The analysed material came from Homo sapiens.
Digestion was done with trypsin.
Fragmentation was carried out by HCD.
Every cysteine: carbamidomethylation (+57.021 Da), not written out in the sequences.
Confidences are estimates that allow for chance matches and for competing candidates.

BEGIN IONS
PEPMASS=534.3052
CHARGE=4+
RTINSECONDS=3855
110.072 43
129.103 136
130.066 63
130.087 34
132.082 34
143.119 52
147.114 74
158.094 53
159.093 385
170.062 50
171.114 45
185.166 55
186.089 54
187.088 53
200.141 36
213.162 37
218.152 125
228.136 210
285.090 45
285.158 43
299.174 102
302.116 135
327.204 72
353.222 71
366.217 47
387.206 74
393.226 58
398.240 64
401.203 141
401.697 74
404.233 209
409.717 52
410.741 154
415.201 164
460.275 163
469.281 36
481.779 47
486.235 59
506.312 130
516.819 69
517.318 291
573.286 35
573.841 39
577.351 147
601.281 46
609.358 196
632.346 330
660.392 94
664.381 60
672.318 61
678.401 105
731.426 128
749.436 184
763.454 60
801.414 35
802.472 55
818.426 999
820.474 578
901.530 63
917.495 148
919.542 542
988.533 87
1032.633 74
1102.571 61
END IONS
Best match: GVVHLATAAVLNAVWDLWAK
Assignment confidence: 99%
Close rivals: -
PTMs: none
Calculated mass: 2133.1735 Da
Mass error: +8.5 ppm
Share of listed intensity explained: 90%
Bonds covered: 16 of 19
Source protein: Mitochondrial enolase superfamily member 1 (ENOSF1, Q7L5Y1)
Position in protein: 109-128
Taxon: Homo sapiens
Observed mass: 2133.192 Da
Order taken from the database: G1-H4
Ions assigned:
- 110.072: immonium H
- 129.103: a2
- 130.087: y1-NH3
- 143.119: int AV-CO
- 147.114: y1
- 158.094: int NA-CO
- 159.093: immonium W
- 171.114: int AV
- 185.166: int VL-CO
- 186.089: int NA
- 200.141: y2-H2O
- 213.162: int VL
- 218.152: y2
- 228.136: int LN
- 285.158: int NAV
- 299.174: int LNA
- 302.116: int WD
- 327.204: int VLN
- 366.217: b8-H2O^2+
- 387.206: y3-NH3
- 393.226: b4
- 398.240: int AVLN
- 401.203: y6-NH3^2+
- 404.233: y3
- 409.717: y6^2+
- 410.741: b9^2+
- 415.201: int WDL
- 460.275: b10^2+
- 486.235: int DLWA
- 506.312: b5
- 516.819: b11^2+
- 517.318: y4
- 573.841: b12^2+
- 577.351: b6
- 601.281: int WDLW
- 609.358: b13^2+
- 632.346: y5
- 660.392: b7-H2O
- 678.401: b7
- 731.426: b8-H2O
- 749.436: b8
- 818.426: y6
- 820.474: b9
- 901.530: b10-H2O
- 917.495: y7
- 919.542: b10
- 988.533: y8
- 1032.633: b11
- 1102.571: y9